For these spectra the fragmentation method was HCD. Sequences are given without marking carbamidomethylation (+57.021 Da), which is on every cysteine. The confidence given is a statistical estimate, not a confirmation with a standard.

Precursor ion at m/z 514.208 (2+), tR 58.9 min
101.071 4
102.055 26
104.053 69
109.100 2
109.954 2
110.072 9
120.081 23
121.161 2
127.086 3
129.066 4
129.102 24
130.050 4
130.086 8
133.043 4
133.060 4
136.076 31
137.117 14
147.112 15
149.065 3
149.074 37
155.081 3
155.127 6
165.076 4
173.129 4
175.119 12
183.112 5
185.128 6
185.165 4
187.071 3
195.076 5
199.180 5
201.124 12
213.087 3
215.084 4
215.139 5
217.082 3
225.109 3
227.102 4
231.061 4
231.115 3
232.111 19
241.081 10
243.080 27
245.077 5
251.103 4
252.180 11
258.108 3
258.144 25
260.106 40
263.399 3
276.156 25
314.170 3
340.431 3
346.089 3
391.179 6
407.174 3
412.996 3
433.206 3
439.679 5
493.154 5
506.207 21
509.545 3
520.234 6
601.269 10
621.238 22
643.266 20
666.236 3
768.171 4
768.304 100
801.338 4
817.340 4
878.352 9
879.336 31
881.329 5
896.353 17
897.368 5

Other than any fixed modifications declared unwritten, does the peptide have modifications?
Modifications to report: none.

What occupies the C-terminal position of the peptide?
That is lysine (K).

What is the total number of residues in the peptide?
The peptide has 8 residues.

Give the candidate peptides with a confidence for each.
MQFDDDEK, probability 0.99

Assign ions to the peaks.
immonium Q 101.07
immonium E 102.06
immonium M 104.05
immonium F 120.08
y1-H2O 129.10
y1-NH3 130.09
y1 147.11
internal-DE-CO 217.08
internal-DD 231.06
a2 232.11
b2-NH3 243.08
internal-DE 245.08
y2-H2O 258.14
b2 260.11
y2 276.16
internal-DDD 346.09
y3 391.18
b3 407.17
y7-H2O 2+ 439.68
internal-FDDD 493.15
y4 506.21
y5 621.24
y6 768.30
y7-H2O 878.35
y7-NH3 879.34
y7 896.35

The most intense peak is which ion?
m/z 768.304 is identified as y6, representing the last 6 residues (FDDDEK), charge 1+.

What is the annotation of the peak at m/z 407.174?
m/z 407.174 represents b3, namely the first 3 residues (MQF), charge 1+.

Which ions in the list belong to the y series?
y1, y2, y3, y4, y5, y6 and y7.

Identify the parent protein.
AP-2 complex subunit sigma (AP2S1, P53680), residues 21 to 28.